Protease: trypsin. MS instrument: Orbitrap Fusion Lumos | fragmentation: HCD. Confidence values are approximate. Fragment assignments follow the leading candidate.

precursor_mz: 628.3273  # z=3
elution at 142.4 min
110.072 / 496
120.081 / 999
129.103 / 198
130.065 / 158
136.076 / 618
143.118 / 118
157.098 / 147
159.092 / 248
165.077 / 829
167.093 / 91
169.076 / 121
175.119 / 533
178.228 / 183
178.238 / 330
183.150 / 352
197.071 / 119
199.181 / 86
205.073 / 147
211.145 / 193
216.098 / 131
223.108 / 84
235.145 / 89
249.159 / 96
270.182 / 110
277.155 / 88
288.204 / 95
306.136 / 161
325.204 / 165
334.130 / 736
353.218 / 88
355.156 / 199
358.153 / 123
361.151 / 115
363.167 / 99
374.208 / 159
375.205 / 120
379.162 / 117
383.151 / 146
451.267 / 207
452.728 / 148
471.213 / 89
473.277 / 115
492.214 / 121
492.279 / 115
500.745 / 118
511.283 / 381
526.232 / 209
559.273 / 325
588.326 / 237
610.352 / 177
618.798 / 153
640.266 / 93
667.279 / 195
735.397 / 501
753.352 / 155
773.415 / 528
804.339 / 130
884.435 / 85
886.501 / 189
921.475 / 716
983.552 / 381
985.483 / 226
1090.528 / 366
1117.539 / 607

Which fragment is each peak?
{"325.204": "y(3) +SSK[Label:2H(4)]", "511.283": "y(4) +W", "610.352": "y(5) +V", "773.415": "y(6) +Y", "886.501": "y(7) +I", "983.552": "y(8) +P", "492.279": "y(8)^2", "379.162": "b(3) +YSQ", "526.232": "b(4) +F", "753.352": "b(6) +IN", "361.151": "b(3)-H2O", "223.108": "a(2)", "363.167": "internal SQF", "374.208": "internal PIY", "375.205": "internal FIN", "473.277": "internal PIYV", "120.081": "imm F", "136.076": "imm Y", "159.092": "imm W"}

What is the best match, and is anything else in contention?
YSQFINFPIYVWSSK[Label:2H(4)] (prob. 99%)

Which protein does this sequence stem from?
Endoplasmin (HSP90B1, P14625), residues 271 to 285.

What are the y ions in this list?
y3, y4, y5, y6, y7 and y8.